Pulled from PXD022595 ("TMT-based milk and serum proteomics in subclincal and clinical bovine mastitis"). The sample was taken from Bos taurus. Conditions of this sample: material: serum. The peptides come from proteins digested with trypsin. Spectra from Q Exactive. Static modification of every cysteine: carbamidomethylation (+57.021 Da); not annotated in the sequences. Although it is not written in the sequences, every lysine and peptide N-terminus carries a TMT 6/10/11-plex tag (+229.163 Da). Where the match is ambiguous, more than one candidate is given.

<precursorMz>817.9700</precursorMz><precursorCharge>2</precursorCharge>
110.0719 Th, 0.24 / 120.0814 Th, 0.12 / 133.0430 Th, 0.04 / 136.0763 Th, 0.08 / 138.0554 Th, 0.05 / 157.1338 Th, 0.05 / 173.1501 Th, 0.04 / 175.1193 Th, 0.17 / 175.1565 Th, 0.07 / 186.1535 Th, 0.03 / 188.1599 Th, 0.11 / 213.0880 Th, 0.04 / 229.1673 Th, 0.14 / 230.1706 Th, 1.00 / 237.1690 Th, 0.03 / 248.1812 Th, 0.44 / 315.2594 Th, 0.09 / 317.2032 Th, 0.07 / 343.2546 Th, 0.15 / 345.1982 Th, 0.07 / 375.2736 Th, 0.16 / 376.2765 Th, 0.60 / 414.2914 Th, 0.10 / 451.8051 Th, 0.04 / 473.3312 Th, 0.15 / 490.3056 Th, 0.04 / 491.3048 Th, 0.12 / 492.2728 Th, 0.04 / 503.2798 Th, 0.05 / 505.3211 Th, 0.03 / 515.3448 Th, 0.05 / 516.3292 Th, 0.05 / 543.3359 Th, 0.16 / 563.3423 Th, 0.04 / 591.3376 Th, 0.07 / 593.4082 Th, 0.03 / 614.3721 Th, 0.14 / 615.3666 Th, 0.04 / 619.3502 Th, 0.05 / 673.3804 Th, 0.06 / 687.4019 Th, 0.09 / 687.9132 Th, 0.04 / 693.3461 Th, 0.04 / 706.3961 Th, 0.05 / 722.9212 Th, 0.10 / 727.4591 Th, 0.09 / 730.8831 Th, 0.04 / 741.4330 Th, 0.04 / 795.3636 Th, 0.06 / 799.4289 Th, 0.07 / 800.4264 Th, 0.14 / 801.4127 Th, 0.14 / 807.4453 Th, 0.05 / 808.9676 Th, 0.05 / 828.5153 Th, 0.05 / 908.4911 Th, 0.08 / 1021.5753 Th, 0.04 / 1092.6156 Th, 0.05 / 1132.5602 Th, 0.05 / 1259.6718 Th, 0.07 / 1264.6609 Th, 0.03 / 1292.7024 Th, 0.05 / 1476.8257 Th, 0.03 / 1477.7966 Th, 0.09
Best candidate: LAEALTTSQN[Deamidated]K
Match probability: 0.99
Chemical formula: C65[13C]8H125N15[15N]2O24
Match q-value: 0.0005
Protein match: Inter-alpha-trypsin inhibitor heavy chain H4 (ITIH4, Q3T052)
Protein positions: 199-209
Protein's organism: Bos taurus
Residues the ladder does not order: S8-Q9
Peak labels:
230.17 cleaved tag
376.28 y1
543.34 b3
343.25 b1
614.37 b4
491.30 y2
414.29 b2
315.26 a1
727.46 b5
908.49 y6
1259.67 b10
828.52 b6
1292.70 y10
807.45 y5
706.40 y4
808.97 p-H2O++
515.34 a3
1092.62 y8
1021.58 y7